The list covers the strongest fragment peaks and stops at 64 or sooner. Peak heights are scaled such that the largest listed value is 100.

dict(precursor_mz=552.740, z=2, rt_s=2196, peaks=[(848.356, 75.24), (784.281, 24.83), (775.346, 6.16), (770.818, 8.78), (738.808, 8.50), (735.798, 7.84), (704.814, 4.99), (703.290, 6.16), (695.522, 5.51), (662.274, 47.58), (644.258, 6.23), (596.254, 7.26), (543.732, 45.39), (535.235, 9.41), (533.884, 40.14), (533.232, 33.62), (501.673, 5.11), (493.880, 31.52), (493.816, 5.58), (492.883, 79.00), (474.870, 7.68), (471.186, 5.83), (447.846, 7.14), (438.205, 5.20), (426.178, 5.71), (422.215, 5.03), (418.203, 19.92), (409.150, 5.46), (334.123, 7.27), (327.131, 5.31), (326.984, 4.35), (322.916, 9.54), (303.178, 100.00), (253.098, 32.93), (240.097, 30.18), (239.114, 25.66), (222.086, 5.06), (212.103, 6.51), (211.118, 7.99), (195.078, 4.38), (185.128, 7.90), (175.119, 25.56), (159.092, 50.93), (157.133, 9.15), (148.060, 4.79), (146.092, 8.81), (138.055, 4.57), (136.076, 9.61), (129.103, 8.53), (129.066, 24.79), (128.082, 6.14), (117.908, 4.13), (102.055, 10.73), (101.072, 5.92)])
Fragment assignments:
m/z 101.072: a1
m/z 102.055: E immonium
m/z 159.092: W immonium
m/z 175.119: y1
m/z 239.114: b2-H2O
m/z 240.097: b2-NH3
m/z 303.178: y2
m/z 418.203: y3
m/z 426.178: b3-NH3
m/z 533.232: y4
m/z 543.732: parent-H2O++
m/z 644.258: y5-H2O
m/z 662.274: y5
m/z 848.356: y6
Best candidate: QQWEDDQR - very high
PTMs: none
Elemental formula: C45H65N15O18
Intensity explained: 51%
From protein: Pre-mRNA-splicing factor ATP-dependent RNA helicase PRP16 (DHX38, Q92620)

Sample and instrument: The specimen is from Homo sapiens. The sample: material: colorectal tissue, microdissected cells (FFPE); clinical group: adenoma. The sample was digested using trypsin. Peptide fragmentation: HCD.